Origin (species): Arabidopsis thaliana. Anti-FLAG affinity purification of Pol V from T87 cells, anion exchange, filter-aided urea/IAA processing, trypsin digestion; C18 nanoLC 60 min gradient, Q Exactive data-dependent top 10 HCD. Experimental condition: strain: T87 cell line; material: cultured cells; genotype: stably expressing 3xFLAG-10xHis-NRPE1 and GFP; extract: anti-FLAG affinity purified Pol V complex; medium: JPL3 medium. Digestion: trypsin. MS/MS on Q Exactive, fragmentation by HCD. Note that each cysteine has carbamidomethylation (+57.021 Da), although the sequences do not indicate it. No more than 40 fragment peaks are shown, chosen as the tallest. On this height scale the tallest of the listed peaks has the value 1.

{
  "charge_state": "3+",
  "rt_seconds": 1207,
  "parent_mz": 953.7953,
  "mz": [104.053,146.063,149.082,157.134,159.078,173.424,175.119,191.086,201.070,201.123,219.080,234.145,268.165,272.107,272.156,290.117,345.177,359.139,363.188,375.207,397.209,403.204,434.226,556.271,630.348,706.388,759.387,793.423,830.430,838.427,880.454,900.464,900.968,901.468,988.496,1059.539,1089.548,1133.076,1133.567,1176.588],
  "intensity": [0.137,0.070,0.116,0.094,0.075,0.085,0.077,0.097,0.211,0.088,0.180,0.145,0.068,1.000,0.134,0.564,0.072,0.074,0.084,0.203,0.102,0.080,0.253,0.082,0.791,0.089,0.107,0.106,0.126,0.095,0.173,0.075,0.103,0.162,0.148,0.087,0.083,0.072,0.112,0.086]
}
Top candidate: MSALSSGGPAVAMVAGGGGGGGAASAAEPVAESK (confidence 90%)
Molecular formula: C117H195N35O44S2
Monoisotopic mass: 2858.3539 Da
Cleavages seen: 12 of 33
From protein: Uncharacterized protein (AXX17_At3g31080, A0A178V925)
Order not fixed by the main ion series: M1-S2, S5-A23, P29-V30, S33-K34
Labelled peaks: immonium M 104.053; int SA 159.078; a2 191.086; b2-H2O 201.070; int LS 201.123; b2 219.080; y2 234.145; int PAV 268.165; b3-H2O 272.107; b3 290.117; y3-H2O 345.177; y3 363.188; a4 375.207; int AEPV 397.209; b4 403.204; y4 434.226; y6 630.348; y7 759.387; y8 830.430; y9 901.468; y10 988.496; y11 1059.539